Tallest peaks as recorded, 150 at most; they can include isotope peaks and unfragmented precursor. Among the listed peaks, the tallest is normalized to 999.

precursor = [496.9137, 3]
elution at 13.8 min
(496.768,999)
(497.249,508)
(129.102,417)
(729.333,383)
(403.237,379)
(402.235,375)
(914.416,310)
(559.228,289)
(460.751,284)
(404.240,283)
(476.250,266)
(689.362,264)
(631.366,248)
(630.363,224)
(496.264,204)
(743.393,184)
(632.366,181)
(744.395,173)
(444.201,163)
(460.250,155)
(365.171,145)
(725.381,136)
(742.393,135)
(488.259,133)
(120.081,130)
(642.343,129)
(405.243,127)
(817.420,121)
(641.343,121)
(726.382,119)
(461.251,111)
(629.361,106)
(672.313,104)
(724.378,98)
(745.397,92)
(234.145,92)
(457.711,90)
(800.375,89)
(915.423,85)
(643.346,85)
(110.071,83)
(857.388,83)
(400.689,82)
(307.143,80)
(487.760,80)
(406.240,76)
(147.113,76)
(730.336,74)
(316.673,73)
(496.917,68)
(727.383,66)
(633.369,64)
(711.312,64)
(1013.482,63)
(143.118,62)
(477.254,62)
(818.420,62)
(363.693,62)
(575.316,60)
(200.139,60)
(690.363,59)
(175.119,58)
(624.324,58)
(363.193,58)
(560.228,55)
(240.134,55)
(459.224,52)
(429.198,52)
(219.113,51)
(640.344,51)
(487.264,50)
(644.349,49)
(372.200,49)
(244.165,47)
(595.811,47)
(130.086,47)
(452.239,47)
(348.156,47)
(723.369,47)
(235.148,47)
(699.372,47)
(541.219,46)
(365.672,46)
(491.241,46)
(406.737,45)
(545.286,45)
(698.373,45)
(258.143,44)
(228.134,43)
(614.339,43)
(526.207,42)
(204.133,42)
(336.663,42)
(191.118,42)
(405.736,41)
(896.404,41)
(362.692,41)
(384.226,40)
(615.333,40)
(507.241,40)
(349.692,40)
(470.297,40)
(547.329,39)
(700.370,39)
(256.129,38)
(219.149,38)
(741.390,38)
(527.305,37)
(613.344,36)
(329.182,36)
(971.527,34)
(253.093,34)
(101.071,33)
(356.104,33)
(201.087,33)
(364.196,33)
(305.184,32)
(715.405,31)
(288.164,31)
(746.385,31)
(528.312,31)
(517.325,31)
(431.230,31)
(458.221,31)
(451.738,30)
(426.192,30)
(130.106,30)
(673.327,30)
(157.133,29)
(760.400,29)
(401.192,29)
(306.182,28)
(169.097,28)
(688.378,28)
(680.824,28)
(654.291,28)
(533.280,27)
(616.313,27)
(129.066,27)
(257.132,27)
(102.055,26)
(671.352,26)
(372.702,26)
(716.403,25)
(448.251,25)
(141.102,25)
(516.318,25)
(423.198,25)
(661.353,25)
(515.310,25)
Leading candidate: KEAFVGGAGIDHCGK, probability 99%
PTMs: none; Chemical formula: C64H101N19O20S; Calculated mass: 1487.7191 Da; Mass error: +0.1 ppm; Intensity explained: 38%; Precursor neutral mass: 1487.719 Da; Order not shown by the fragments: none
Fragment annotation: 101.071 int(GA-CO) | 102.055 immonium E | 110.071 immonium H | 120.081 immonium F | 129.066 int(GA) | 129.102 y1-H2O+ | 130.086 y1-NH3+ | 130.106 y1-H2O+ 13C | 147.113 y1+ | 191.118 int(AF-CO) | 201.087 int(EA) | 204.133 y2+ | 219.113 int(AF) | 240.134 b2-H2O+ | 253.093 int(DH) | 258.143 b2+ | 288.164 b5++ | 307.143 y3+ | 316.673 b6++ | 329.182 b3+ | 336.663 y6++ | 348.156 int(EAF) | 356.104 int(DHC) | 365.171 y7++ | 365.672 y7++ 13C | 400.689 y8++ | 401.192 y8++ 13C | 423.198 int(GIDH) | 426.192 y4-H2O+ | 429.198 y9++ | 444.201 y4+ | 457.711 y10++ | 459.224 b4-NH3+ | 476.250 b4+ | 477.254 b4+ 13C | 491.241 prec-NH3+++ | 507.241 y11++ | 541.219 y5-H2O+ | 559.228 y5+ | 560.228 y5+ 13C | 575.316 b5+ | 671.352 b7-H2O+ | 672.313 y6+ | 680.824 y14++ | 689.362 b7+ | 690.363 b7+ 13C | 729.333 y7+ | 730.336 y7+ 13C | 742.393 b8-H2O+ | 760.400 b8+ | 800.375 y8+ | 817.420 b9+ | 818.420 b9+ 13C | 857.388 y9+ | 896.404 y10-H2O+ | 914.416 y10+ | 915.423 y10+ 13C | 1013.482 y11+

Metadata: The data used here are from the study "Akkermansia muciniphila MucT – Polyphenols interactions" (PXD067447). Sample: Akkermansia muciniphila ATCC BAA-835. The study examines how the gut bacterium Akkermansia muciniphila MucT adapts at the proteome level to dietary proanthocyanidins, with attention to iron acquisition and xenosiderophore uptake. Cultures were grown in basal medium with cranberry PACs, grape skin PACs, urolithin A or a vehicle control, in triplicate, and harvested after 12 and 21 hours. The sample: strain: MucT (ATCC BAA-835); material: cells; medium: basal medium; treatment: vehicle control; time: 21 h. Digestion enzyme: trypsin. Tandem mass spectra were obtained on Orbitrap Exploris 480 by means of HCD fragmentation.